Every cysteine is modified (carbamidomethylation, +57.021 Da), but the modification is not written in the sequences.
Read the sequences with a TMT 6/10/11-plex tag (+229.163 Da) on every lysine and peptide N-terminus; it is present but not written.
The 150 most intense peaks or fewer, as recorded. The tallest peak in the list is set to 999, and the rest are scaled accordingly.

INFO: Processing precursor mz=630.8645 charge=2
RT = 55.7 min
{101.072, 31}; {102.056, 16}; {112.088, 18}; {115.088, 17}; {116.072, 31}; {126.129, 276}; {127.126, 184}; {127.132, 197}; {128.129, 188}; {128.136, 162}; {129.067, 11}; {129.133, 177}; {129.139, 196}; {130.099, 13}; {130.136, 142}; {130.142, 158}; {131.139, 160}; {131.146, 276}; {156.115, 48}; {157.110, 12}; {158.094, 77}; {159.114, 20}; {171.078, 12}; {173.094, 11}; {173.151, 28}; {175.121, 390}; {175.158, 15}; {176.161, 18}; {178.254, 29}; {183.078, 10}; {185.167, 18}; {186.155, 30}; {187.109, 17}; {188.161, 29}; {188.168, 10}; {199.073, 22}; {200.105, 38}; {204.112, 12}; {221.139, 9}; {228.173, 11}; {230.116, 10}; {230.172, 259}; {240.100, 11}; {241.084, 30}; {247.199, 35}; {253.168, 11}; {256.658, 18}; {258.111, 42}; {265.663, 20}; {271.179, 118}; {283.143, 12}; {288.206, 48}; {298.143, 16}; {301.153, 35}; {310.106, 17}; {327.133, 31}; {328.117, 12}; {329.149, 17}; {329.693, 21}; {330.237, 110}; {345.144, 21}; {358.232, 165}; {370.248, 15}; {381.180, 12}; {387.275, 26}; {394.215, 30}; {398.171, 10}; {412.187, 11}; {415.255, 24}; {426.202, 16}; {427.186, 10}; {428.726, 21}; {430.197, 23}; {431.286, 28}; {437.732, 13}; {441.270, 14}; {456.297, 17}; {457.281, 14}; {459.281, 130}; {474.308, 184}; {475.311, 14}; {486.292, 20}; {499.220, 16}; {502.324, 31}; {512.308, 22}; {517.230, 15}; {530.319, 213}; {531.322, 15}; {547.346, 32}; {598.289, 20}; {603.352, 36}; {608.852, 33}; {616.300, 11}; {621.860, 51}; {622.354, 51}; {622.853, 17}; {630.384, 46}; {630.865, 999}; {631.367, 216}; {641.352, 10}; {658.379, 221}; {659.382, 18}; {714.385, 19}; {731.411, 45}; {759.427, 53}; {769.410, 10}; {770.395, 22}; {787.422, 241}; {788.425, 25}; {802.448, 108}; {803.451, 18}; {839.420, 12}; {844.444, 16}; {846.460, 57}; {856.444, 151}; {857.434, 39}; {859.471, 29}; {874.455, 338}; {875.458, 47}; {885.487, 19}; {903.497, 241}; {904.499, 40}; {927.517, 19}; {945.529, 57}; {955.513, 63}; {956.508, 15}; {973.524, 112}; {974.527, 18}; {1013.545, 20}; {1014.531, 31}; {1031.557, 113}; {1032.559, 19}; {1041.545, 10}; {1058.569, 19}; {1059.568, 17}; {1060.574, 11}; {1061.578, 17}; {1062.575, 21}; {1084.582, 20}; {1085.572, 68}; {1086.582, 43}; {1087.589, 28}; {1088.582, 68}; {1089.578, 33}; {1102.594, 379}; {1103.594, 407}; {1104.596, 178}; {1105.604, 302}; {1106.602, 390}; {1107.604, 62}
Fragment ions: 101.072 = Q immonium | 102.056 = E immonium | 112.088 = R-NH3 immonium | 126.129 = tag reporter | 127.126 = tag reporter | 127.132 = tag reporter | 128.129 = tag reporter | 128.136 = tag reporter | 129.133 = tag reporter | 129.139 = tag reporter | 130.136 = tag reporter | 130.142 = tag reporter | 131.139 = tag reporter | 131.146 = tag reporter | 157.110 = y1-H2O+ | 158.094 = y1-NH3+ | 159.114 = int(SV-CO) | 173.094 = int(TA) | 175.121 = y1+ | 187.109 = int(SV) | 200.105 = int(AQ) | 230.116 = int(QE-CO) | 230.172 = cleaved tag | 240.100 = int(QE-H2O) | 258.111 = int(QE) | 271.179 = y2-NH3+ | 283.143 = int(TAQ-H2O) | 288.206 = y2+ | 301.153 = int(TAQ) | 327.133 = int(QES-H2O) | 329.149 = int(AQE) | 330.237 = a1+ | 345.144 = int(QES) | 358.232 = b1+ | 370.248 = y3-NH3+ | 387.275 = y3+ | 430.197 = int(TAQE) | 431.286 = a2+ | 441.270 = b2-H2O+ | 456.297 = y4-H2O+ | 457.281 = y4-NH3+ | 459.281 = b2+ | 474.308 = y4+ | 475.311 = y4+ iso1 | 502.324 = a3+ | 512.308 = b3-H2O+ | 530.319 = b3+ | 531.322 = b3+ iso1 | 603.352 = y5+ | 621.860 = p-H2O++ | 622.354 = p-NH3++ | 622.853 = p-NH3++ iso1 | 630.384 = a4+ | 630.865 = p++ | 631.367 = p++ iso1 | 641.352 = b4-NH3+ | 658.379 = b4+ | 659.382 = b4+ iso1 | 714.385 = y6-NH3+ | 731.411 = y6+ | 759.427 = a5+ | 769.410 = b5-H2O+ | 770.395 = b5-NH3+ | 787.422 = b5+ | 788.425 = b5+ iso1 | 802.448 = y7+ | 803.451 = y7+ iso1 | 846.460 = a6+ | 856.444 = b6-H2O+ | 857.434 = b6-NH3+ | 874.455 = b6+ | 875.458 = b6+ iso1 | 885.487 = y8-H2O+ | 903.497 = y8+ | 904.499 = y8+ iso1 | 945.529 = a7+ | 955.513 = b7-H2O+ | 973.524 = b7+ | 974.527 = b7+ iso1
Sequences that fit:
  QTAQESVLR: very strong
Mods: only the fixed ones
Calculated monoisotopic mass: 1259.7037 Da
Source protein: inorganic diphosphatase (Dhaf_1515, B8FP42)
Residues: 190-198
Observed mass: 1259.714 Da

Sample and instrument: The sample derives from Desulfitobacterium hafniense DCB-2. Proteins were subjected to digestion with trypsin. Acquired on Orbitrap Fusion Lumos with HCD.